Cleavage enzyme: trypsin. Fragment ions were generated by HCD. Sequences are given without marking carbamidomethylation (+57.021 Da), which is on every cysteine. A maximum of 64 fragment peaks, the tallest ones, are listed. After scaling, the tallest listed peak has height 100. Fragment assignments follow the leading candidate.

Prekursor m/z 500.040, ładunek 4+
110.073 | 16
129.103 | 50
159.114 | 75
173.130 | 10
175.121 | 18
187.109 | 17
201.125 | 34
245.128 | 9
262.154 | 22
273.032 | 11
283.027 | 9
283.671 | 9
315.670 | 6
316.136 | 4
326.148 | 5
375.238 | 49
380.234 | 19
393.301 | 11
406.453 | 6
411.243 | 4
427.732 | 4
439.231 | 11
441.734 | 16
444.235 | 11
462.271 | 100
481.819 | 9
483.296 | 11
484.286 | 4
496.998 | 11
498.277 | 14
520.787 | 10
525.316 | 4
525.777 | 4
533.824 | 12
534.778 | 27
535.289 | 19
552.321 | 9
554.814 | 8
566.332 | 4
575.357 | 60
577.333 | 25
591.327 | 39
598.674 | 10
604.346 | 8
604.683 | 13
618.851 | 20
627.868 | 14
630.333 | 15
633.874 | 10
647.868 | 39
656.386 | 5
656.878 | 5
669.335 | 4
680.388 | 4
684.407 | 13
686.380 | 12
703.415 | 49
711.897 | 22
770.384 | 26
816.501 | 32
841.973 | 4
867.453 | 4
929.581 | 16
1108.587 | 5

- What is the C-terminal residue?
  Arginine, i.e. R.

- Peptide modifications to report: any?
  Yes, the peptide has oxidation on M6.

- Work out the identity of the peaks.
  175.121 y1 +R, 262.154 y2 +S, 375.238 y3 +L, 462.271 y4 +S, 575.357 y5 +L, 703.415 y6 +Q, 816.501 y7 +I, 929.581 y8 +L, 533.824 y9^2 +H, 627.868 y11^2 +TS, 684.407 y12^2 +I, 841.973 y15^2 +PAM(+15.99), 604.346 y16^3 +K, 187.109 b2 +SV, 483.296 b5 +KPA, 630.333 b6 +M(+15.99), 315.670 b6^2, 534.778 b10^2, 591.327 b11^2 +L, 647.868 b12^2 +I, 711.897 b13^2 +Q, 245.128 y2-NH3, 525.316 y9-NH3^2, 566.332 b6-CH4SO, 525.777 b10-H2O^2, 159.114 a2, 173.130 LS-CO internal, 201.125 LS internal, 316.136 PAM(+15.99) internal, 326.148 TSH internal, 439.231 ITSH internal, 110.073 imm. H, 604.683 y16^3 M+1

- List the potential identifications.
  SVKPAM(+15.99)ITSHLIQLSLSR, probability 99%